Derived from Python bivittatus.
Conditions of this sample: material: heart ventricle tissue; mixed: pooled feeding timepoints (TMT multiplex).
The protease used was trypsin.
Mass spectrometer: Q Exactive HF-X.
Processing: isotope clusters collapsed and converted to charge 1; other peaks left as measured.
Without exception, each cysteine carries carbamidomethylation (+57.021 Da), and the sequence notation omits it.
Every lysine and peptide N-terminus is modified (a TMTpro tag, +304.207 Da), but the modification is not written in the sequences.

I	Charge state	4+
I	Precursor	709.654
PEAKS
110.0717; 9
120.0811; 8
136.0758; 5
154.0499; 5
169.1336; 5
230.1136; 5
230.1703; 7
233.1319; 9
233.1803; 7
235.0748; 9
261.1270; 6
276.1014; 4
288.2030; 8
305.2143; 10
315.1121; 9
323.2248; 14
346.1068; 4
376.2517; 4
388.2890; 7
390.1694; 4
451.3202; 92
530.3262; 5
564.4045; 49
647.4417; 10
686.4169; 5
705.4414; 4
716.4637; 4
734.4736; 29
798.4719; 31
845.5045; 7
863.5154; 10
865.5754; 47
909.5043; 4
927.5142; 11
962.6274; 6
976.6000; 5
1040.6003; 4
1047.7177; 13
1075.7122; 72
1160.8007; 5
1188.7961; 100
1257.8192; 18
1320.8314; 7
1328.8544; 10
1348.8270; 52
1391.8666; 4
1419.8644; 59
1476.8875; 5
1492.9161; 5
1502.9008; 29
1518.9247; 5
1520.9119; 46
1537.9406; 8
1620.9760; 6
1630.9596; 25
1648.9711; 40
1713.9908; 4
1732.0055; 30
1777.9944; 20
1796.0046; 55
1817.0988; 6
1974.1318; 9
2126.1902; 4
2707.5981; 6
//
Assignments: 451.3202 [y1 +K]; 564.4045 [y2 +I]; 798.4719 [y4 +SM[Oxidation]]; 927.5142 [y5 +E]; 1040.6003 [y6 +L]; 376.2517 [b1 +A]; 865.5754 [b3 +GK]; 962.6274 [b4 +P]; 1075.7122 [b5 +I]; 1188.7961 [b6 +I]; 1348.8270 [b7 +C]; 1419.8644 [b8 +A]; 1520.9119 [b9 +T]; 1648.9711 [b10 +Q]; 1796.0046 [b11 +M[Oxidation]]; 647.4417 [y3-CH4SO]; 734.4736 [y4-CH4SO]; 863.5154 [y5-CH4SO]; 909.5043 [y5-H2O]; 976.6000 [y6-CH4SO]; 1502.9008 [b9-H2O]; 1630.9596 [b10-H2O]; 1732.0055 [b11-CH4SO]; 1777.9944 [b11-H2O]; 1974.1318 [b13-CH4SO]; 1047.7177 [a5]; 1160.8007 [a6]; 1320.8314 [a7]; 1391.8666 [a8]; 1492.9161 [a9]; 1620.9760 [a10]; 230.1136 [int(TQ)]; 233.1319 [int(M[Oxidation]L-CO)]; 235.0748 [int(SM[Oxidation])]; 261.1270 [int(M[Oxidation]L)]; 276.1014 [int(QM[Oxidation])]; 390.1694 [int(M[Oxidation]LE)]; 305.2143 [tag ion]
Peptide matches:
  AGKPIICATQM[Oxidation]LESM[Oxidation]IK [0.99]
Calculated monoisotopic mass: 2834.5890 Da; Matched intensity: 84%; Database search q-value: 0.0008; Neutral mass: 2834.587 Da